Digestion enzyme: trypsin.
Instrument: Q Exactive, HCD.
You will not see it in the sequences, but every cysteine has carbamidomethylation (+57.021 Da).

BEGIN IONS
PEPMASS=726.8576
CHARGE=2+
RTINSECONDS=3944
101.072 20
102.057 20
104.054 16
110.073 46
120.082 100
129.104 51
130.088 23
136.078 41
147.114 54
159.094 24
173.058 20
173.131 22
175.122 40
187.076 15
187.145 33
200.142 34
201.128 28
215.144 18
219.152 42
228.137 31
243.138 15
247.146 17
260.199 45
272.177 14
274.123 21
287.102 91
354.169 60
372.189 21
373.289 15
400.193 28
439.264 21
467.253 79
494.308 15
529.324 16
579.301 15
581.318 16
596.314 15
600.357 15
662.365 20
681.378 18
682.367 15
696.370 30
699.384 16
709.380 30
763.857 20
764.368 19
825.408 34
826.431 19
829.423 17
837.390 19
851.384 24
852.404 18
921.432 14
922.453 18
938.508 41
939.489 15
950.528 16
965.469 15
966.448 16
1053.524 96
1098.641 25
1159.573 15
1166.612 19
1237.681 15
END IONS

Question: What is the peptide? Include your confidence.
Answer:
1. DGNIDLESDSFLK 0.99

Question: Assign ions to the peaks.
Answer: 147.114 [y1+], 260.199 [y2+], 494.308 [y4+], 696.370 [y6+], 825.408 [y7+], 938.508 [y8+], 1053.524 [y9+], 1166.612 [y10+], 173.058 [b2+], 287.102 [b3+], 400.193 [b4+], 129.104 [y1-H2O+], 130.088 [y1-NH3+], 102.057 [immonium E], 120.082 [immonium F]

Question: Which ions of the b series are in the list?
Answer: b2, b3 and b4.

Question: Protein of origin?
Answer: Protein SON (SON, P18583), residues 145 to 157.